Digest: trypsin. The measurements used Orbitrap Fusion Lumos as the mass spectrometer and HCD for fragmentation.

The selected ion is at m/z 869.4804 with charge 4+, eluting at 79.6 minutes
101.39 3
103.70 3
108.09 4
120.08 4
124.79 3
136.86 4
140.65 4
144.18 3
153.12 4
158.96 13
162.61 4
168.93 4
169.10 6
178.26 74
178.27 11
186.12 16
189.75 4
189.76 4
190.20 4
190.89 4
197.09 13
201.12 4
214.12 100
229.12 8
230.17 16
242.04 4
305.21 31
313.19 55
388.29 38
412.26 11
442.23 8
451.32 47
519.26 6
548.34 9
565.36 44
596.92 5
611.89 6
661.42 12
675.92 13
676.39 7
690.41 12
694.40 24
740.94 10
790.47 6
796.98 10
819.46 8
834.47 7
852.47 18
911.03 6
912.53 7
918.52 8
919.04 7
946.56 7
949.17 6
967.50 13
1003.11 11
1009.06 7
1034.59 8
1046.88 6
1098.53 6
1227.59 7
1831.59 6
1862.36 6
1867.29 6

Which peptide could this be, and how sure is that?
VNVVEQEK[TMTpro]IDK[TMTpro]LMIEMDGTENK[TMTpro]
Confidence in the match: 0.99
Lower-ranked matches: none

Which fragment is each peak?
a2 186.12, b2-17 197.09, internal VE-28 201.12, b2 214.12, internal VE 229.12, intact tag 305.21, b3 313.19, b4 412.26, internal NVVE 442.23, y1 451.32, y2-17 548.34, y2 565.36, internal K[TMTpro]ID 661.42, y3-18 676.39, internal QEK[TMTpro] 690.41, y3 694.40, internal EK[TMTpro]ID 790.47, internal EQEK[TMTpro] 819.46, y5-18 834.47, y5 852.47, y6 967.50, y12(2+) 1009.06, y8 1227.59

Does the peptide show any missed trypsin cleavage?
Missed cleavage count: 2; located after K8 and K11.

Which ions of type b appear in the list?
b2, b3 and b4.

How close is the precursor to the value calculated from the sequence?
Calculation gives m/z 869.4806, hence an error of -0.2 ppm.